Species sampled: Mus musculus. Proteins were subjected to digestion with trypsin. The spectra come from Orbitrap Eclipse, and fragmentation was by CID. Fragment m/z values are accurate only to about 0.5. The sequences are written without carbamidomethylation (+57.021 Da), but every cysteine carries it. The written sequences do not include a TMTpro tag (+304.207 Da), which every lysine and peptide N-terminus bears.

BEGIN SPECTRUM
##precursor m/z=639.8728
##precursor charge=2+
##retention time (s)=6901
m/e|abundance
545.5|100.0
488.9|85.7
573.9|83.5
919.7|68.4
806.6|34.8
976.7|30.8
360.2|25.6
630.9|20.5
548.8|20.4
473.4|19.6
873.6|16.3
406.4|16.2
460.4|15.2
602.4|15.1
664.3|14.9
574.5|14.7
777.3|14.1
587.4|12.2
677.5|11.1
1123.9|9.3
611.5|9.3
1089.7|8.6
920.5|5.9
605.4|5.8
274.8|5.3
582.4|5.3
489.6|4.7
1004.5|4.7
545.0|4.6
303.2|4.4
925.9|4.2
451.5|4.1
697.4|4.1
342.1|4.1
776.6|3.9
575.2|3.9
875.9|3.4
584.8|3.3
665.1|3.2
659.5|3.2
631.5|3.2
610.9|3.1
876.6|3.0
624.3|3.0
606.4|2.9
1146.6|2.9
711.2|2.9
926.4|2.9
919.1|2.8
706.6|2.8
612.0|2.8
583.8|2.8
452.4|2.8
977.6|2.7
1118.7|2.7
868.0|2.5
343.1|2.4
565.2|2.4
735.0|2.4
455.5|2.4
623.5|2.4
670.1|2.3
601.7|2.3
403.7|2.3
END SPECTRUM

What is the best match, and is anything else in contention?
TPVGFIGLGN
Confidence: confident
Close rivals: none

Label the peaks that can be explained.
303.2 y3; 360.2 y4; 473.4 y5; 677.5 y7; 776.6 y8; 873.6 y9; 406.4 b1; 602.4 b3; 659.5 b4; 806.6 b5; 919.7 b6; 976.7 b7; 1089.7 b8; 574.5 a3; 630.9 parent-H2O(2+); 977.6 b7 M+1

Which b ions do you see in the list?
b1, b3, b4, b5, b6, b7 and b8.

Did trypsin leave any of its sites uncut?
It has none.

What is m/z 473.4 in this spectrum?
m/z 473.4 corresponds to y5, i.e. the last 5 residues (IGLGN), charge 1+.

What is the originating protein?
3-hydroxyisobutyrate dehydrogenase, mitochondrial (Hibadh, Q99L13), residues 39 to 48.